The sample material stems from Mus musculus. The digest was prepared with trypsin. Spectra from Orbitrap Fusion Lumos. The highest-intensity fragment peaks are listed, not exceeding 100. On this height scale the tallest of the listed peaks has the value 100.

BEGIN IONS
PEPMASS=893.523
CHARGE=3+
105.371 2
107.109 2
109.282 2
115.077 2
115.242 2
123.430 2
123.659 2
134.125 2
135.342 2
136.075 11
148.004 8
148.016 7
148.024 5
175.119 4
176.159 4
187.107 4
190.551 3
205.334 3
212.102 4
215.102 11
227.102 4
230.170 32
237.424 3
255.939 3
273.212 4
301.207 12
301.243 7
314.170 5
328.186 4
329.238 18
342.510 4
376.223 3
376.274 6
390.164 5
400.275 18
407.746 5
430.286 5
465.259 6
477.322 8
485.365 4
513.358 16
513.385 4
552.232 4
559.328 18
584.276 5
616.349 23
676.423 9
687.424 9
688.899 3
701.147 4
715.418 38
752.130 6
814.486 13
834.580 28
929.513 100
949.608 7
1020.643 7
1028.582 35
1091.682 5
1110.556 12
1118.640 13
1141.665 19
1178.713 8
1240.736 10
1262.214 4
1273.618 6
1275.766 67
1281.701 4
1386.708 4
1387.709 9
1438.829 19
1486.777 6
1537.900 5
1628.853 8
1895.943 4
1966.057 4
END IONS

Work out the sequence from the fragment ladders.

Precursor m/z = 893.523, charge = 3+, neutral mass = 2677.547 Da.

y series, C-terminal end first, starting from the mass of water plus a proton (19.018):
y1 376.274: +357.256 = K(+229.16)
y2 477.322: +101.048 = T
y3 834.580: +357.258 = K(+229.16)
y4 949.608: +115.028 = D
y5 1020.643: +71.035 = A
y6 1091.682: +71.039 = A
y7 1178.713: +87.031 = S
y8 1275.766: +97.053 = P
y9 1438.829: +163.063 = Y
y10 1537.900: +99.071 = V
Difference between MH+ and the last y ion: 1140.65 = a gap (residues unknown)

Beginning at a proton (1.007), read the b ions from the N-terminus:
b1 329.238: +328.231 = V with the terminal +229.16
b2 430.286: +101.048 = T
b3 559.328: +129.042 = E
b4 616.349: +57.021 = G
b5 715.418: +99.069 = V
b6 814.486: +99.068 = V
b7 929.513: +115.027 = D
b8 1028.582: +99.069 = V
b9 1141.665: +113.083 = L/I
b10 1240.736: +99.071 = V

The peptide comes out as (+229.16)-VTEGVVDVIVYPSAADK(+229.16)TK(+229.16), calculated mass 2677.551 Da. The steps do not tell L from I, so the letters chosen there are not shown by the ladders.

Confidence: 0.99
Peak annotations:
mz,ion
136.08,imm Y
187.11,VD-CO internal
215.10,VD internal
230.17,whole tag
301.24,a1
314.17,VVD internal
328.19,DVI internal
329.24,b1
376.22,IVY internal
376.27,y1
430.29,b2
477.32,y2
559.33,b3
616.35,b4
687.42,a5
715.42,b5
814.49,b6
834.58,y3
929.51,b7
949.61,y4
1020.64,y5
1028.58,b8
1091.68,y6
1141.67,b9
1178.71,y7
1240.74,b10
1275.77,y8
1438.83,y9
1537.90,y10